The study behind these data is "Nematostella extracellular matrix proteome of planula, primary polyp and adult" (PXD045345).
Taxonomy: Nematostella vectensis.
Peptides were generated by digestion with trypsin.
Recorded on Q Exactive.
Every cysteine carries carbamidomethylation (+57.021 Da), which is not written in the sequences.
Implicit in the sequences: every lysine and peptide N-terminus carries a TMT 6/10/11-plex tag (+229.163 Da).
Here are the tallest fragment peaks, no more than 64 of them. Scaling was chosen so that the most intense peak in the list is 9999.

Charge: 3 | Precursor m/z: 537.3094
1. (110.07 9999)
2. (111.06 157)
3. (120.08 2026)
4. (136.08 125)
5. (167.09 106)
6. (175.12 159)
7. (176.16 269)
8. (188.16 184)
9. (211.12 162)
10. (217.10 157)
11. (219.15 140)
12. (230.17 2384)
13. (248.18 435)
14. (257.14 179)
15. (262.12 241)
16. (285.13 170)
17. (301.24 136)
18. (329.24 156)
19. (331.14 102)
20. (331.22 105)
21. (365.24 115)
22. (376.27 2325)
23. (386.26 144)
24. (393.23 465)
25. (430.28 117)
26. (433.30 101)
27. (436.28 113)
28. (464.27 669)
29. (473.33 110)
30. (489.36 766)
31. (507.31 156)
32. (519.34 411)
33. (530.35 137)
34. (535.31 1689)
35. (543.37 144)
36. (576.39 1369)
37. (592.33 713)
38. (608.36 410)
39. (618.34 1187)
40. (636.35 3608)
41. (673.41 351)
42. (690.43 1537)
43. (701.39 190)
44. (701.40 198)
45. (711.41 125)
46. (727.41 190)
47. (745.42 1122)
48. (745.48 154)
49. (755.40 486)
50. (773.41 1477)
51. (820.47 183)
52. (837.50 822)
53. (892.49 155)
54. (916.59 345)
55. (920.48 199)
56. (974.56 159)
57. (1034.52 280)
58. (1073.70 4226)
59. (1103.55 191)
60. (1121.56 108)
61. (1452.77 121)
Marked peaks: y1 (376.27) | y2 (489.36) | y3 (576.39) | y4 (690.43) | y5 (837.50) | y6 (974.56) | b1 (393.23) | b2 (464.27) | b3 (535.31) | b4 (636.35) | b5 (773.41) | b6 (920.48) | b7 (1034.52) | b8 (1121.56) | y4-NH3 (673.41) | y5-NH3 (820.47) | b4-H2O (618.34) | b5-H2O (755.40) | b8-H2O (1103.55) | a1 (365.24) | a2 (436.28) | a3 (507.31) | a4 (608.36) | a5 (745.42) | a6 (892.49) | internal-HF-CO (257.14) | internal-FN (262.12) | internal-HF (285.13) | Imm-H (110.07) | Imm-F (120.08) | Imm-Y (136.08) | intact tag (230.17)
First choice: YAATHFNSIK (confidence 99%)
Modified residues: only the fixed ones | Precursor mass error: +2.1 ppm | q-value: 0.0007 | From protein: Class II aldolase/adducin N-terminal domain-containing protein (NEMVEDRAFT_v1g97774, A7RYC2) | Species: Nematostella vectensis | Precursor neutral mass: 1608.906 Da